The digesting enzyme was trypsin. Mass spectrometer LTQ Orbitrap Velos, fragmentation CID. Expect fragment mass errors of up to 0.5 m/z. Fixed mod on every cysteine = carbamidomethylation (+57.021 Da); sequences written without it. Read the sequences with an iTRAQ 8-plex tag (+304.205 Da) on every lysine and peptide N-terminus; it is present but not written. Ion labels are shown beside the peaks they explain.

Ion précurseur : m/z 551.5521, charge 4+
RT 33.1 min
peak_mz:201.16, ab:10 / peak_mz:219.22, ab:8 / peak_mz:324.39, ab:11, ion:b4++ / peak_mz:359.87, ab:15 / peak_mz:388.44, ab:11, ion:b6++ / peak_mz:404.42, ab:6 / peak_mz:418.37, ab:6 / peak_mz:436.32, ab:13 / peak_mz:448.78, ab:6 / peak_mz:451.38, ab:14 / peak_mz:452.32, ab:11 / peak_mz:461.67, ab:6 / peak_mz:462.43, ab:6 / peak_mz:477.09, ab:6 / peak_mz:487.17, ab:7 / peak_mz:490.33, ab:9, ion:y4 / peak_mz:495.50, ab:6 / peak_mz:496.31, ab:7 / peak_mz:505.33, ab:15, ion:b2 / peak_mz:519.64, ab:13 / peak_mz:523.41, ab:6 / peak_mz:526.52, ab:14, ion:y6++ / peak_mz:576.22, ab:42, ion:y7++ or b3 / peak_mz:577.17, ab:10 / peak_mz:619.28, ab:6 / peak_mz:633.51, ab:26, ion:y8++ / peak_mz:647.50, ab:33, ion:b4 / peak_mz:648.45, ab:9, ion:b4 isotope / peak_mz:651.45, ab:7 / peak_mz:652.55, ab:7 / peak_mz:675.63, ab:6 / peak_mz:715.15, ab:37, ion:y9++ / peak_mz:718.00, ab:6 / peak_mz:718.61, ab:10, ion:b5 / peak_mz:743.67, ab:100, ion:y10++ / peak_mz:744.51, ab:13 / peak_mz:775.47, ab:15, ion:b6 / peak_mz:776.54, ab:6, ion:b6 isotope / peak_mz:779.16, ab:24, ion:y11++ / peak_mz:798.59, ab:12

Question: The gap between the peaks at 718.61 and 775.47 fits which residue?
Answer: A gap of 56.86 fits glycine (G), residue mass 57.02.

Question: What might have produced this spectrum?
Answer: SLAAAGYDVEKNNSR (99%)